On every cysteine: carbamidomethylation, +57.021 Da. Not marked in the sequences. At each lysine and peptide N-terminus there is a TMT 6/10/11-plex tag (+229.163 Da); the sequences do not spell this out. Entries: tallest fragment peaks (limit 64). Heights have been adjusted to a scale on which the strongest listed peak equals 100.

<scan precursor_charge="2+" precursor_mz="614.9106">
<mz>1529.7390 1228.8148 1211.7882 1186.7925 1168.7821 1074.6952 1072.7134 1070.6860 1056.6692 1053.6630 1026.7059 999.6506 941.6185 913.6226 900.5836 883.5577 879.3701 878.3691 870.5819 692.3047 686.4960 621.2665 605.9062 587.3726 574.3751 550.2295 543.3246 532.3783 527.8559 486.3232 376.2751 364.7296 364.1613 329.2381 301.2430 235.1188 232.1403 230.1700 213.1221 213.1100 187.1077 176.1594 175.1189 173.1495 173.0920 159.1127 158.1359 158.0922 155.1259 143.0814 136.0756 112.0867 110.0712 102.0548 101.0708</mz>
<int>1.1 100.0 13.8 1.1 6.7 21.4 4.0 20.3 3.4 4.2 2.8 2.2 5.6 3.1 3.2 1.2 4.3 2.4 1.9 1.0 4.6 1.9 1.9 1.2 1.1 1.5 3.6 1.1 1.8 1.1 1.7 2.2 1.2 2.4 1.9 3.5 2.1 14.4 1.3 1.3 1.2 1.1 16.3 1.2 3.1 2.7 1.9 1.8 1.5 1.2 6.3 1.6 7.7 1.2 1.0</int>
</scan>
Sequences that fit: {"VKPSALR": 0.95}
Modified residues: only the fixed ones; Elemental formula: C50[13C]8H103N13[15N]2O13; Monoisotopic mass: 1227.8069 Da; Backbone bonds with an ion: 5 of 6; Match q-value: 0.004; From protein: Sciellin (SCEL, O95171); Position in protein: 533-539; Measured neutral mass: 1227.807 Da; Order not fixed by the main ion series: P3-S4
Fragment assignments:
R-NH3 immonium 112.09
y1-NH3 158.09
y1 175.12
cleaved tag 230.17
a1 301.24
b1 329.24
b6 2+ 527.86
y5 543.32
precursor-H2O 2+ 605.91
b2 686.50
b4 870.58
y6-NH3 883.56
y6 900.58
a5 913.62
b5 941.62
precursor 1228.81

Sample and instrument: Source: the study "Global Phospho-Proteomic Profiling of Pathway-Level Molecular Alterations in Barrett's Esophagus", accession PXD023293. The specimen is from Homo sapiens. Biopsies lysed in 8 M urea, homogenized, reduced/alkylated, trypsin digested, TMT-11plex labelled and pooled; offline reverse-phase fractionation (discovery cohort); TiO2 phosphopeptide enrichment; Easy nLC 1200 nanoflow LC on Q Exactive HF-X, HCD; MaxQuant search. Recorded for this sample: material: esophageal biopsy; multiplexed: Barrett's esophagus, paired adjacent normal and non-Barrett's control biopsies. Enzymatic digestion was performed using trypsin. Spectrometer: Q Exactive HF-X. Fragment m/z values are singly charged equivalents where a charge could be assigned, and as recorded otherwise.